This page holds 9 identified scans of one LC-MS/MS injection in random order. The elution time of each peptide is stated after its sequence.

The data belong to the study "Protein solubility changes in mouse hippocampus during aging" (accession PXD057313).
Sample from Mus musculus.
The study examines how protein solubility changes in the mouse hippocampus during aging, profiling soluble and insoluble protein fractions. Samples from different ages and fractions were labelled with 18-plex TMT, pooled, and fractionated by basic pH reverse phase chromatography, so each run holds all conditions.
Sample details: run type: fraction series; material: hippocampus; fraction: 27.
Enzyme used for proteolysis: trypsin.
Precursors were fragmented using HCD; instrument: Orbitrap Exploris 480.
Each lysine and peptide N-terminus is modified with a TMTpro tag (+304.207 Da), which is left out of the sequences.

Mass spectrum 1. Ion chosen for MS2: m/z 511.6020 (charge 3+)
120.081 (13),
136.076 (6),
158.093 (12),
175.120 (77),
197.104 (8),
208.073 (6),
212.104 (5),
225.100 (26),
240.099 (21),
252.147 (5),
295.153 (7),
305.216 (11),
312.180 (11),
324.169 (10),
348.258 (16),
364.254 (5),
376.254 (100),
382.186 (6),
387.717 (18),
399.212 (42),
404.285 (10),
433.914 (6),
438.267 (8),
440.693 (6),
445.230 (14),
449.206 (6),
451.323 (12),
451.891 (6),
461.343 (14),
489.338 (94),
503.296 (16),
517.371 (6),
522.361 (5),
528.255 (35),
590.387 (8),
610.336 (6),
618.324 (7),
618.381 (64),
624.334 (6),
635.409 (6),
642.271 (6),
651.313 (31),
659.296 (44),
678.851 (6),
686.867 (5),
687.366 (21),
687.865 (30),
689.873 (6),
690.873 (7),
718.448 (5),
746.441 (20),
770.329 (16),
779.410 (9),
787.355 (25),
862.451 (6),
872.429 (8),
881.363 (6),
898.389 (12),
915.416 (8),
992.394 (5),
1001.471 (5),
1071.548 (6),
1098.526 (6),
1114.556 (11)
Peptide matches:
1. ALEQQMESHR | confident
Explained peaks:
175.12 y1
312.18 y2
399.21 y3
528.26 y4
659.30 y5
787.36 y6
915.42 y7
376.25 b1
489.34 b2
618.38 b3
746.44 b4
158.09 y1-NH3
295.15 y2-NH3
382.19 y3-NH3
642.27 y5-NH3
770.33 y6-NH3
898.39 y7-NH3
449.21 y7-H2O++
348.26 a1
461.34 a2
590.39 a3
718.45 a4
197.10 int(SH-CO)
225.10 int(SH)
305.22 whole tag
RT (min): 42.9

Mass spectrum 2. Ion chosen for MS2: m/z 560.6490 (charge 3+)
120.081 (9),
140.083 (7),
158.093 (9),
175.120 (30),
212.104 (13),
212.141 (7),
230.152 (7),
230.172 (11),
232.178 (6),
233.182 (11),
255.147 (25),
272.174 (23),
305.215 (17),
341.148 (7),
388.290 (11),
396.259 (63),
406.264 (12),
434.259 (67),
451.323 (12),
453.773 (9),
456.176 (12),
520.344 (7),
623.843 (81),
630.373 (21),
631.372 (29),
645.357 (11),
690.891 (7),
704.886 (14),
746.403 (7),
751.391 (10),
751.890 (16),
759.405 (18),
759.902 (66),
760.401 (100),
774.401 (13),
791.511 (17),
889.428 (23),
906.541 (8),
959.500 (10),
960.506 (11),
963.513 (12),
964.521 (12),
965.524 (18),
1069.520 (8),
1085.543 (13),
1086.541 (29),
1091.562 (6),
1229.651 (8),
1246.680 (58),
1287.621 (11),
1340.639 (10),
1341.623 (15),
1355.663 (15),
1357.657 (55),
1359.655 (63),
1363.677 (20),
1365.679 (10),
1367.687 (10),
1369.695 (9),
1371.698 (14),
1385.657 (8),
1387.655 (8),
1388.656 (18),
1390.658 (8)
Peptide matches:
1. EPNEDSKPR | confident
Explained peaks:
175.12 y1
272.17 y2
791.51 y4
396.26 y4++
906.54 y5
453.77 y5++
1246.68 y8
623.84 y8++
434.26 b1
645.36 b3
774.40 b4
889.43 b5
704.89 b7++
158.09 y1-NH3
255.15 y2-NH3
1229.65 y8-NH3
406.26 a1
746.40 a4
341.15 int(PNE)
456.18 int(PNED)
305.22 whole tag
RT (min): 25.4

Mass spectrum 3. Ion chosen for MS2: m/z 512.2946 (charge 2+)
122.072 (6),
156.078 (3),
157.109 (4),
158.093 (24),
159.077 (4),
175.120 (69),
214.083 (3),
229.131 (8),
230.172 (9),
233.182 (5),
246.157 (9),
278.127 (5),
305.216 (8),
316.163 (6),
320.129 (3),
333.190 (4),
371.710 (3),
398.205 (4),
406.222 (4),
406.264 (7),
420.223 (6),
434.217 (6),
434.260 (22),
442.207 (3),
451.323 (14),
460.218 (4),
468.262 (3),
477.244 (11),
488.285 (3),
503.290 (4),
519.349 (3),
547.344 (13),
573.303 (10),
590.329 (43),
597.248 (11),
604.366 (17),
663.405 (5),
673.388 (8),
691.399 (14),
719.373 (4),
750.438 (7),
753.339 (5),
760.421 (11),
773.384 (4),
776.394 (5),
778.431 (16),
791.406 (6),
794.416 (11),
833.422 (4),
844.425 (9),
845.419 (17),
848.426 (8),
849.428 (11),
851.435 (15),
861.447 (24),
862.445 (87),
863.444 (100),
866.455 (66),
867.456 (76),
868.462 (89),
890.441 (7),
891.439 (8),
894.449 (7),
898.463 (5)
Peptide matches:
1. ELGSSAR | confident
Explained peaks:
175.12 y1
246.16 y2
333.19 y3
420.22 y4
477.24 y5
590.33 y6
434.26 b1
547.34 b2
604.37 b3
691.40 b4
778.43 b5
157.11 y1-H2O
158.09 y1-NH3
229.13 y2-NH3
316.16 y3-NH3
460.22 y5-NH3
573.30 y6-NH3
673.39 b4-H2O
760.42 b5-H2O
406.26 a1
519.35 a2
663.41 a4
750.44 a5
503.29 prec-H2O++
305.22 whole tag
RT (min): 16.9

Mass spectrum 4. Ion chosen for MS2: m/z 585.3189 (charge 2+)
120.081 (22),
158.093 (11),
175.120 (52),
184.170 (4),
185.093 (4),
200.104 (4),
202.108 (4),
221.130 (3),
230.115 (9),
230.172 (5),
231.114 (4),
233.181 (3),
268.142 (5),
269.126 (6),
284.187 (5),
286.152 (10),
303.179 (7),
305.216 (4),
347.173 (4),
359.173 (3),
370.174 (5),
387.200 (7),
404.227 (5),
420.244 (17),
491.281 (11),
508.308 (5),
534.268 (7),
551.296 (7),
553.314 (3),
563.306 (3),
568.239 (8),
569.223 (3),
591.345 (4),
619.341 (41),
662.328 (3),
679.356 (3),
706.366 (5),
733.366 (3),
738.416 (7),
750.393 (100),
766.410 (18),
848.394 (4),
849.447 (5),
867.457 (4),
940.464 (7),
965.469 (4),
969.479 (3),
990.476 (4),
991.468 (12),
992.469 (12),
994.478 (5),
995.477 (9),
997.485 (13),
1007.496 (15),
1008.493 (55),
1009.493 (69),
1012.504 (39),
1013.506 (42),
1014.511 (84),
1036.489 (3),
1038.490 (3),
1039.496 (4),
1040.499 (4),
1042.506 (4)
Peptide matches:
1. DAQFTQR | confident
Explained peaks:
175.12 y1
303.18 y2
404.23 y3
551.30 y4
679.36 y5
750.39 y6
420.24 b1
491.28 b2
619.34 b3
766.41 b4
867.46 b5
158.09 y1-NH3
286.15 y2-NH3
387.20 y3-NH3
534.27 y4-NH3
662.33 y5-NH3
733.37 y6-NH3
849.45 b5-H2O
591.35 a3
738.42 a4
200.10 int(AQ)
230.12 int(TQ)
347.17 int(AQF)
120.08 F immonium
305.22 whole tag
RT (min): 26.8

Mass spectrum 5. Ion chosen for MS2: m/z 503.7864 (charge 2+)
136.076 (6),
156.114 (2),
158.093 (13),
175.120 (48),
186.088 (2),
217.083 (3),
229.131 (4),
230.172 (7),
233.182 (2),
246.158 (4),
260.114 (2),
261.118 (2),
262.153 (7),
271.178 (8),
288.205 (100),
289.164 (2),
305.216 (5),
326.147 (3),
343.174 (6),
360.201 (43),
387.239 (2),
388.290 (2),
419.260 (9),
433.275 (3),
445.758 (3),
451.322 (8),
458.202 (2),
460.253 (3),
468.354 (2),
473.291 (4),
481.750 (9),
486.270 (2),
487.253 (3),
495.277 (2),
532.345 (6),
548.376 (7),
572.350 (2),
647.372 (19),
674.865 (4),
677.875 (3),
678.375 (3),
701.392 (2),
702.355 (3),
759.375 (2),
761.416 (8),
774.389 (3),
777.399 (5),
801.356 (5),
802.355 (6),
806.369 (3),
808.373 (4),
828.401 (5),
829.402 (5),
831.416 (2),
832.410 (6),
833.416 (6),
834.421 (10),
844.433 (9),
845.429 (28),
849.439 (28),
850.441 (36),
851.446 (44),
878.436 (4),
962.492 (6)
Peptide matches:
1. GGLDNAR | confident
Explained peaks:
175.12 y1
246.16 y2
360.20 y3
419.26 b2
532.35 b3
647.37 b4
761.42 b5
158.09 y1-NH3
229.13 y2-NH3
343.17 y3-NH3
458.20 y4-NH3
495.28 prec-NH3++
305.22 whole tag
RT (min): 15.8

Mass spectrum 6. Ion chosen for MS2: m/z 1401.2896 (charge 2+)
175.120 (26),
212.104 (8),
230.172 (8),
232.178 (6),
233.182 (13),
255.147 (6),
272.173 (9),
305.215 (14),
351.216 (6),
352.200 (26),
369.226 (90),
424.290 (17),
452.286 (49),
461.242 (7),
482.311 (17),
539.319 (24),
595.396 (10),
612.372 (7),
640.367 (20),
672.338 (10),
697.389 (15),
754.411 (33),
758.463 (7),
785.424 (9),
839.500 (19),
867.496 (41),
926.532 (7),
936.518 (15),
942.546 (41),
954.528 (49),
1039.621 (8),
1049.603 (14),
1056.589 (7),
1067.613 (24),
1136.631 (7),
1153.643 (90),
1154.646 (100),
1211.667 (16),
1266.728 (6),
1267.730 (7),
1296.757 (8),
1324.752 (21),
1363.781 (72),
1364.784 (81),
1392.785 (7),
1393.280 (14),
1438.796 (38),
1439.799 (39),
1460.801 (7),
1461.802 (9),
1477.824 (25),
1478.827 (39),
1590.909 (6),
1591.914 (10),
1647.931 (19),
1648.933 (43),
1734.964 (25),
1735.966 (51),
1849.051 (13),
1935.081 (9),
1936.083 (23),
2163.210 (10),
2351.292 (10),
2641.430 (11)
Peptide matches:
1. FSTGGLSISGLNPLPNPSYLLPPR | confident
Explained peaks:
175.12 y1
272.17 y2
369.23 y3
482.31 y4
595.40 y5
758.46 y6
942.55 y8
1056.59 y9
1153.64 y10
1266.73 y11
1363.78 y12
1477.82 y13
1590.91 y14
1647.93 y15
1734.96 y16
1935.08 y18
452.29 b1
539.32 b2
640.37 b3
697.39 b4
754.41 b5
867.50 b6
954.53 b7
1067.61 b8
1154.65 b9
1211.67 b10
1324.75 b11
1438.80 b12
1648.93 b14
255.15 y2-NH3
351.22 y3-H2O
352.20 y3-NH3
1460.80 y13-NH3
936.52 b7-H2O
1049.60 b8-H2O
1136.63 b9-H2O
424.29 a1
612.37 a3
839.50 a6
926.53 a7
1039.62 a8
1296.76 a11
1392.79 prec-NH3++
212.10 int(NP)
461.24 int(PSYL)
672.34 int(PNPSYL)
305.22 whole tag
1267.73 y11 isotope
1364.78 y12 isotope
1393.28 prec-NH3++ isotope
1439.80 b12 isotope
1461.80 y13-NH3 isotope
1478.83 y13 isotope
1591.91 y14 isotope
1735.97 y16 isotope
RT (min): 91.6

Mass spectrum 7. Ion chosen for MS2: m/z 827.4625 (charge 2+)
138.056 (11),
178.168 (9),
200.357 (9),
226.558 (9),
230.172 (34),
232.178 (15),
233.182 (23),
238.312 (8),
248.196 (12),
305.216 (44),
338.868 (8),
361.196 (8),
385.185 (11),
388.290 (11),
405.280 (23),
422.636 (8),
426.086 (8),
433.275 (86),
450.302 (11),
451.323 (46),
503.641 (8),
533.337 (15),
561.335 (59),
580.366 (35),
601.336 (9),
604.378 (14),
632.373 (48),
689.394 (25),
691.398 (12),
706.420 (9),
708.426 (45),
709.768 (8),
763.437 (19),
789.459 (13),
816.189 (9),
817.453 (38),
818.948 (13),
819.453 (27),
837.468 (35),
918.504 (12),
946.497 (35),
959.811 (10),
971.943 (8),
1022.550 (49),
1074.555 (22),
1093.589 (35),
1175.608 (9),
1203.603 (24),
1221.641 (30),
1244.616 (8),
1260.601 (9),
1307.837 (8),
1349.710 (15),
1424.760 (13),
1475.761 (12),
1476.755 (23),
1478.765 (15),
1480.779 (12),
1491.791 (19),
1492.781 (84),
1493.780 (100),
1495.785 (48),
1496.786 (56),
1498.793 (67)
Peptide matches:
1. QQAGQEQEK | confident
Explained peaks:
451.32 y1
580.37 y2
708.43 y3
837.47 y4
1022.55 y6
1093.59 y7
1221.64 y8
433.28 b1
561.34 b2
632.37 b3
689.39 b4
817.45 b5
946.50 b6
1074.56 b7
1203.60 b8
691.40 y3-NH3
819.45 y4-H2O
405.28 a1
533.34 a2
604.38 a3
789.46 a5
918.50 a6
1175.61 a8
818.95 prec-NH3++
385.19 int(QAGQ)
305.22 whole tag
RT (min): 20.4

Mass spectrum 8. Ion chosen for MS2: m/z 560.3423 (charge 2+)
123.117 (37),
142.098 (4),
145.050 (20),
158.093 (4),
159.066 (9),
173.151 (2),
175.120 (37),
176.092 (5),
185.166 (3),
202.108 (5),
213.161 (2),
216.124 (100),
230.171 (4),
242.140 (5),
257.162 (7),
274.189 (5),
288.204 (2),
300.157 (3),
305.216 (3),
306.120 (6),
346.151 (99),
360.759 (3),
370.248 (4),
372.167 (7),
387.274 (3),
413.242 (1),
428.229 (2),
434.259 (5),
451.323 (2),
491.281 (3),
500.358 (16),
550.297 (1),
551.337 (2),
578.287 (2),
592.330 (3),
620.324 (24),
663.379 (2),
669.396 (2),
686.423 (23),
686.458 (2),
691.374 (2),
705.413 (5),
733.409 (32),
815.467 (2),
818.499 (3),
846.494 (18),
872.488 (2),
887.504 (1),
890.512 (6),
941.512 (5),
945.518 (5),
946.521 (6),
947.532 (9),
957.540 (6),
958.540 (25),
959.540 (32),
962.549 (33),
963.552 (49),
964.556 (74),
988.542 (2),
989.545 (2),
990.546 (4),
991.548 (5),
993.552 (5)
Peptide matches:
1. EGELLVR | confident
Explained peaks:
175.12 y1
274.19 y2
387.27 y3
500.36 y4
686.42 y6
434.26 b1
491.28 b2
620.32 b3
733.41 b4
846.49 b5
158.09 y1-NH3
257.16 y2-NH3
370.25 y3-NH3
669.40 y6-NH3
592.33 a3
705.41 a4
818.50 a5
551.34 prec-H2O++
300.16 int(GEL)
413.24 int(GELL)
305.22 whole tag
RT (min): 70.1

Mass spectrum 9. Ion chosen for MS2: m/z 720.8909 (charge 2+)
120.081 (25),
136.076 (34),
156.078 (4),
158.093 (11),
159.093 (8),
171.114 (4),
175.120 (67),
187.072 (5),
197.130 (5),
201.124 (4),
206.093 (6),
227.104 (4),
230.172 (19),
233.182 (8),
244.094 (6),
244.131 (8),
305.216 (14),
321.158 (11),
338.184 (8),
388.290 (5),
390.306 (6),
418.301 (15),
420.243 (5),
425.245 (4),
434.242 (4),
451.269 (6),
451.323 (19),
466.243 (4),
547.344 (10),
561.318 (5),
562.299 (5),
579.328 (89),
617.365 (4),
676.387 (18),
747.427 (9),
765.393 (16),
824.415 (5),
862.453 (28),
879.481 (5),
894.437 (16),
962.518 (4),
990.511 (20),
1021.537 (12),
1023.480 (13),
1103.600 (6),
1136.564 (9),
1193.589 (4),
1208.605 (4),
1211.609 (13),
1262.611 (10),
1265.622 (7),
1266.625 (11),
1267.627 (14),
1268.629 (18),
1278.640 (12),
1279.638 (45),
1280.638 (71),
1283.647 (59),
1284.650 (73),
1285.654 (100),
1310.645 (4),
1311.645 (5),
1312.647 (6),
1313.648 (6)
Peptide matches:
1. LEEADQLYR | confident
Explained peaks:
175.12 y1
338.18 y2
451.27 y3
579.33 y4
765.39 y6
894.44 y7
1023.48 y8
418.30 b1
547.34 b2
676.39 b3
747.43 b4
862.45 b5
990.51 b6
1103.60 b7
158.09 y1-NH3
321.16 y2-NH3
434.24 y3-NH3
561.32 y4-H2O
562.30 y4-NH3
390.31 a1
962.52 a6
136.08 Y immonium
305.22 whole tag
RT (min): 88.7